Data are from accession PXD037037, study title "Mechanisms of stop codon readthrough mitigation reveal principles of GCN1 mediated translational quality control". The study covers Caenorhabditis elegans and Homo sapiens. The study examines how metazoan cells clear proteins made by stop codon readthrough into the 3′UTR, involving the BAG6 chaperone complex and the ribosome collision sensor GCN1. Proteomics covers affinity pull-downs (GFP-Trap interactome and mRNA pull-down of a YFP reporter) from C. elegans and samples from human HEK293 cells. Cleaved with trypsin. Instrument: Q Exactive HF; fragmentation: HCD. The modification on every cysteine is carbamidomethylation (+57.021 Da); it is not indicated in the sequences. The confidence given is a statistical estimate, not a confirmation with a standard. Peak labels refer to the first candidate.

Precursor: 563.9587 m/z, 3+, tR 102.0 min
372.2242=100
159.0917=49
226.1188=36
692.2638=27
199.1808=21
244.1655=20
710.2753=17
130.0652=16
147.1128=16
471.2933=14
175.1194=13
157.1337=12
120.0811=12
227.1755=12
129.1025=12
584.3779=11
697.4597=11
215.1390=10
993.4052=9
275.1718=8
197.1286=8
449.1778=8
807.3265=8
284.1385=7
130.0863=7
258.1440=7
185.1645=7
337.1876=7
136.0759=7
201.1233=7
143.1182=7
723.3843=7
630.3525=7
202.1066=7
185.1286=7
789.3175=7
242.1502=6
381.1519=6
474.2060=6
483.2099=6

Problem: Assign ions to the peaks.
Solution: 147.11 y1 | 275.17 y2 | 372.22 y3 | 471.29 y4 | 584.38 y5 | 697.46 y6 | 710.28 b6 | 807.33 b7 | 993.41 b8 | 129.10 y1-H2O | 130.09 y1-NH3 | 258.14 y2-NH3 | 449.18 b4-H2O | 692.26 b6-H2O | 789.32 b7-H2O | 197.13 VP internal | 199.18 LL-CO internal | 226.12 PQ internal | 227.18 LL internal | 284.14 PW internal | 381.15 HQD internal | 159.09 Imm-W

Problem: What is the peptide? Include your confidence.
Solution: EAEHQDPWLLVPQK [0.99]

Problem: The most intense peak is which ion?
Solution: The signal at m/z 372.2242 is annotated y3: the last 3 residues (PQK), charge 1+.

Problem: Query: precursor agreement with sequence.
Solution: Calculation gives m/z 563.9580, hence an error of +1.2 ppm.

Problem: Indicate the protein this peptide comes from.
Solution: ABC1 atypical kinase-like domain-containing protein (CELE_Y32H12A.7, A0A8S4QBT6, Caenorhabditis elegans), residues 48 to 61.